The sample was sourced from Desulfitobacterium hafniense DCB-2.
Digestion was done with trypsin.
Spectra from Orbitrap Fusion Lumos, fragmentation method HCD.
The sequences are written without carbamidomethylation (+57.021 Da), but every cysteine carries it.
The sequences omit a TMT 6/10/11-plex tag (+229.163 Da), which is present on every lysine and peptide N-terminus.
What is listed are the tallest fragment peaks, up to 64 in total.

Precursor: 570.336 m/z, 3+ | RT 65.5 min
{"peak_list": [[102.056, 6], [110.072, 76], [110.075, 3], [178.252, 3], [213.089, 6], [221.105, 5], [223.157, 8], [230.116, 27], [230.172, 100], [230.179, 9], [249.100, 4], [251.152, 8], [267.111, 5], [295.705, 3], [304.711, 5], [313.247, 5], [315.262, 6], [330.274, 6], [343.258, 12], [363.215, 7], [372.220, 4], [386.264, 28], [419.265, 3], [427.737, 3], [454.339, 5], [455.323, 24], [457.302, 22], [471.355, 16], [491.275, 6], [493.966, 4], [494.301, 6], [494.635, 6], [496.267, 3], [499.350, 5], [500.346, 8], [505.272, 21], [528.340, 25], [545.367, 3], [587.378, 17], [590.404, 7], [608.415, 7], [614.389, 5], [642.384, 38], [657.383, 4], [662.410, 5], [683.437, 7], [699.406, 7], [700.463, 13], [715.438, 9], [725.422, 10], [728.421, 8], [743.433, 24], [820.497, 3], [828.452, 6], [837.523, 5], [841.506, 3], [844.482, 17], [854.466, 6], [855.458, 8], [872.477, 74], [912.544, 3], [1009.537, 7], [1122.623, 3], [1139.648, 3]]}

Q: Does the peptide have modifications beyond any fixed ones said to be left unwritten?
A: No, none to report.

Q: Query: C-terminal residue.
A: Asparagine, i.e. N.

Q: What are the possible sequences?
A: INANTEHLKPN
Chance of being right: 99%

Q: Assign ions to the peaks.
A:
ion	m/z
immonium E	102.056
immonium H	110.072
y2-NH3	213.089
internal-HL-CO	223.157
y2	230.116
whole tag	230.172
internal-EH-H2O	249.100
internal-HL	251.152
internal-EH	267.111
a1	315.262
b1	343.258
y5 2+	419.265
internal-KP	455.323
b2	457.302
internal-LK	471.355
b7-H2O 2+	496.267
a3	500.346
b7 2+	505.272
b3	528.340
y3	587.378
internal-HLK	608.415
a4	614.389
b4	642.384
y4-NH3	683.437
y4	700.463
a5	715.438
b5-H2O	725.422
b5	743.433
y5-NH3	820.497
y5	837.523
a6	844.482
b6-H2O	854.466
b6-NH3	855.458
b6	872.477
b7	1009.537
b8	1122.623

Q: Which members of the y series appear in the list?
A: y2, y3, y4 and y5.